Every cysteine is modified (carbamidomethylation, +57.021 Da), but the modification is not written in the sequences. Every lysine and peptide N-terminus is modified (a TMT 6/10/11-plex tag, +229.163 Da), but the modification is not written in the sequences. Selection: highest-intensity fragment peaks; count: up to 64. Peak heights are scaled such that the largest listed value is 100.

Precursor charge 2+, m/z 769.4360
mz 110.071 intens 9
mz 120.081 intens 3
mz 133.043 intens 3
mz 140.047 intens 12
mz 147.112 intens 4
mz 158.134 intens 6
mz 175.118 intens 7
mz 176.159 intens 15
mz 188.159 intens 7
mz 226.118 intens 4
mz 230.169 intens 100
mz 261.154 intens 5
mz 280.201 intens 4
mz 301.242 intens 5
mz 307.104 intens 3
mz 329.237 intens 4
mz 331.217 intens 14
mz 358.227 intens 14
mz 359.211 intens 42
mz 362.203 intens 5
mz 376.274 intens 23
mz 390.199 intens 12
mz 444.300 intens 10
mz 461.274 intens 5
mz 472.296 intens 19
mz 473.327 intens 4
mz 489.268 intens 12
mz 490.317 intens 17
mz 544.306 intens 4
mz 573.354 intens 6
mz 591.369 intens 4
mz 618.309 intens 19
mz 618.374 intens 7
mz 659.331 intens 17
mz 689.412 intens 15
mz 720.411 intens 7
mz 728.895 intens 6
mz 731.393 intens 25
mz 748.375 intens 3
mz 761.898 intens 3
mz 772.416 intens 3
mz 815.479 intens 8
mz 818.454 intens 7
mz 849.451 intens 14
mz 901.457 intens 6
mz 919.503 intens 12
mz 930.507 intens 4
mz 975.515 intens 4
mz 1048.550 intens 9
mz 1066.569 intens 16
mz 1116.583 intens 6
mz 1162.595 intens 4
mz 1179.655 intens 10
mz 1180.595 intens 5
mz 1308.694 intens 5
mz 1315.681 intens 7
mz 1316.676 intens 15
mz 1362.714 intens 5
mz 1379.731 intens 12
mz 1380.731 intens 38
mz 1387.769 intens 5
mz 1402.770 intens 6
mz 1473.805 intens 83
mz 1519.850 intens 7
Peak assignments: y1 376.274; y2 490.317; y3 618.374; y4 689.412; y5 818.454; y6 919.503; y7 1066.569; y8 1179.655; b1 359.211; b2 472.296; b4 720.411; b5 849.451; b7 1048.550; b8 1162.595; a1 331.217; a2 444.300; a3 591.369; int(IFT) 362.203; imm(F) 120.081; tag ion 230.169
Rank 1: EIFTEAQNK
Est. probability: 99%
Modified residues: only the fixed ones | Error: +1.4 ppm | Share of listed intensity explained: 44% | Bond coverage: 8 of 8 | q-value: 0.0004 | Protein match: AAA+ ATPase domain-containing protein (NEMVEDRAFT_v1g112047, A7SBC8) | Position in protein: 111-119 | Protein's organism: Nematostella vectensis | Precursor neutral mass: 1536.857 Da

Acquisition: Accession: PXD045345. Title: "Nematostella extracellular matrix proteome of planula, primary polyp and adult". Sampled organism(s): Nematostella vectensis. Recorded for this sample: material: decellularized mesoglea (extracellular matrix). Proteolysis was carried out with trypsin. MS used: Q Exactive.